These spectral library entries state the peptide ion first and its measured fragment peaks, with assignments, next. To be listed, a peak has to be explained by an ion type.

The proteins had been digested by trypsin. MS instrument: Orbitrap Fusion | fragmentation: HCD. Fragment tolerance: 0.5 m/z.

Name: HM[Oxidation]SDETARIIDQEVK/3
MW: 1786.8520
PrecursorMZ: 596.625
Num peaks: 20
129.1 94 y1-H2O
147.1 100 y1
244.2 21 b4²⁺
246.1 76 y2
257.2 22 a2
357.1 21 y3-H2O
372.1 26 b3
472.6 24 b8²⁺
485.3 22 y4-H2O
486.3 23 y4-NH3
618.3 41 y5
643.3 65 b11²⁺
707.4 47 b12²⁺
743.4 49 y13-H2O²⁺
752.5 73 y13²⁺
772.0 86 b13²⁺
821.5 42 b14²⁺
825.9 43 y14²⁺
844.3 32 y7
1057.5 10 b9
Estimated confidence: near certain

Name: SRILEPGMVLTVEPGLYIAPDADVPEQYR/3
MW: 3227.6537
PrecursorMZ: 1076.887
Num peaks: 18
136.1 28 immonium Y
175.1 16 y1
244.2 19 b2
595.4 31 y4 or y10²⁺
599.3 33 b5
692.4 38 y5
847.1 22 b16²⁺
902.5 25 y16²⁺
929.0 28 b17²⁺
1096.7 23 b10
1189.5 100 y10
1190.5 39 y10+i
1260.6 45 y11
1261.5 25 y11+i
1296.6 24 b12
1373.7 23 y12
1425.7 33 b13
1426.7 27 b13+i
Estimated confidence: near certain